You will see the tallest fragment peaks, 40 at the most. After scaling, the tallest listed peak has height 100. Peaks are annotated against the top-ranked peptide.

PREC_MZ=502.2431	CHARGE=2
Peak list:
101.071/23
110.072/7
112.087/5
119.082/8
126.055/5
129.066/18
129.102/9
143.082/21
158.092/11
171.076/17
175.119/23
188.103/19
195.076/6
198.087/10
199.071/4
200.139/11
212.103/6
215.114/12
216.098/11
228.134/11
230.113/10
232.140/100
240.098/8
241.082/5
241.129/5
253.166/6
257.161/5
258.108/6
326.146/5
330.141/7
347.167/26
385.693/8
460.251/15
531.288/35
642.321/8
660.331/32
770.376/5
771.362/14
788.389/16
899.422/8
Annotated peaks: y1 (175.12), y2 (232.14), y3 (347.17), y4 (460.25), y5 (531.29), y6 (660.33), y7 (788.39), b2 (216.10), y1-NH3 (158.09), y2-NH3 (215.11), y3-NH3 (330.14), y6-H2O (642.32), y7-H2O (770.38), y7-NH3 (771.36), y7-H2O++ (385.69), b2-H2O (198.09), b2-NH3 (199.07), b3-H2O (326.15), a2 (188.10), internal TQ-H2O (212.10), internal TQ (230.11), internal QE-H2O (240.10), internal QE (258.11), imm. Q (101.07), imm. R-NH3 (112.09)
Peptide call: NTQEAIN(deam)GR
Probability: 99%
Modified residues: deamidation on N7
Explained intensity: 75%
Backbone bonds with an ion: 7 of 8
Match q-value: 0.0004
From protein: Inter alpha-trypsin inhibitor, heavy chain 4 (Itih4, F7EYF5)
Residues: 401-409
Taxon: Rattus norvegicus
Measured neutral mass: 1002.472 Da
Order not shown by the fragments: N1-T2

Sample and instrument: Sample organism: Rattus norvegicus. Recorded for this sample: method: nanoLC-MS/MS, data-dependent acquisition, label-free. Proteins were proteolysed with trypsin.